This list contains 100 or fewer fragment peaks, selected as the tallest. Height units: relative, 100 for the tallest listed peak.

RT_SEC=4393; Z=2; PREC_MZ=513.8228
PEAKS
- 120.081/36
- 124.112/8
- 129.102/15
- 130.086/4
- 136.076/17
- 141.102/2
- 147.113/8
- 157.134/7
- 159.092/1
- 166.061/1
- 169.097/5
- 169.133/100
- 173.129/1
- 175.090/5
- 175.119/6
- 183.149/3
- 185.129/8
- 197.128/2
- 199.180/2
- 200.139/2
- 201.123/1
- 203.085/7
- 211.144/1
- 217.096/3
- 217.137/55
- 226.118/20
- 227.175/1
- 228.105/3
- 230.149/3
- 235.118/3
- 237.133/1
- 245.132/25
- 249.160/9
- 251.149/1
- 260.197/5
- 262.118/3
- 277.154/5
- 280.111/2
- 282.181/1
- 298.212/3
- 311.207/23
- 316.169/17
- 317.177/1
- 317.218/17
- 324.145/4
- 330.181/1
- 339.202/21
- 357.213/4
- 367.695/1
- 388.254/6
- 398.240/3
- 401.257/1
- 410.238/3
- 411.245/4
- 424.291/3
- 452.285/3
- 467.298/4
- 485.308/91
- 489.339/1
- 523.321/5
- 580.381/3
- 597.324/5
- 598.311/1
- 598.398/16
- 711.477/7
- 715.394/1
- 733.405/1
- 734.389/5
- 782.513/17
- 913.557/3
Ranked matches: {"LMAIIPAGLK": "99%"}
PTMs: none; Elemental formula: C48H87N11O11S; Precursor mass error: +0.3 ppm; Intensity explained: 57%; From protein: Uncharacterized protein (TDE_2734, Q73J42); Residues: 192-201; Precursor neutral mass: 1025.631 Da; Order not fixed by the main ion series: none
Peak assignments:
129.10  y1-H2O
130.09  y1-NH3
141.10  PA-CO internal
147.11  y1
157.13  AI-CO internal
169.10  PA internal
175.09  MA-CO internal
183.15  IP-CO internal
185.13  AI internal
199.18  II-CO internal
203.09  MA internal
211.14  IP internal
217.14  a2
226.12  PAG internal
227.18  II internal
245.13  b2
260.20  y2
282.18  IPA internal
298.21  AII internal
316.17  b3
317.22  y3
339.20  IPAG internal
388.25  y4
411.25  b4-H2O
485.31  y5
598.40  y6
711.48  y7
782.51  y8
913.56  y9

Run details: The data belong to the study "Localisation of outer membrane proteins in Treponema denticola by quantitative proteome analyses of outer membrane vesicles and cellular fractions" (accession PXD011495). The sample was obtained from Treponema denticola ATCC 35405. Conditions of this sample: strain: ATCC 35405. Peptides were produced with trypsin as the protease. For these measurements the instrument was Q Exactive.